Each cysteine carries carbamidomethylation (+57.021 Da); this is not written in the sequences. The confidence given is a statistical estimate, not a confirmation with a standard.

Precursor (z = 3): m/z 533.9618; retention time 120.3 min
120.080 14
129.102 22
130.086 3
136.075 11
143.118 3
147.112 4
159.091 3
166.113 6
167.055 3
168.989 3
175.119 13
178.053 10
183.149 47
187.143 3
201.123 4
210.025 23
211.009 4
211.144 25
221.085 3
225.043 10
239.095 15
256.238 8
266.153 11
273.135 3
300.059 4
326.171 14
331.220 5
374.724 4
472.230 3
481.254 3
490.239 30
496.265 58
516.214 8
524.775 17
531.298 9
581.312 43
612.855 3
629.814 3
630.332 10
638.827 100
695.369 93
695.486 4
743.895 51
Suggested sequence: LPLDLSTLTDAERR
Confidence: 99%
Calculated monoisotopic mass: 1598.8628 Da; Intensity explained: 70%; Backbone bonds with an ion: 9 of 13; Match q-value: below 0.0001; Organism: Drosophila melanogaster; Precursor neutral mass: 1598.864 Da; Residues the ladder does not order: T7-D10, A11-E12
Annotation: 166.11 -> y(2)++, 175.12 -> y(1), 183.15 -> a(2), 201.12 -> internal LS, 211.14 -> b(2), 266.15 -> y(4)++, 326.17 -> internal PLD, 331.22 -> y(2), 481.25 -> y(8)++, 496.27 -> y(13)+++, 524.78 -> y(9)++, 531.30 -> y(4), 581.31 -> y(10)++, 638.83 -> y(11)++, 695.37 -> y(12)++, 743.90 -> y(13)++

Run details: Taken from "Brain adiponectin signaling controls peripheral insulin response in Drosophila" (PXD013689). The sample under study is from Drosophila melanogaster. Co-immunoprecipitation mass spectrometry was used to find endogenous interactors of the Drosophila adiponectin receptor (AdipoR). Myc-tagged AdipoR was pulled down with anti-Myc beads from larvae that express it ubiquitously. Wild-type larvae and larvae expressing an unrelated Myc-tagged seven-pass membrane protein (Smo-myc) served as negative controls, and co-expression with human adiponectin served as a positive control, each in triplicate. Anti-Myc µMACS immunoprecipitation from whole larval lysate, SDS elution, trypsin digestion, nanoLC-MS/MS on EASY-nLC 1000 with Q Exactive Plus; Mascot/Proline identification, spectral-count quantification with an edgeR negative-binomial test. Conditions of this sample: material: whole larvae lysate; extract: anti-Myc immunoprecipitation. Peptides were generated by digestion with trypsin.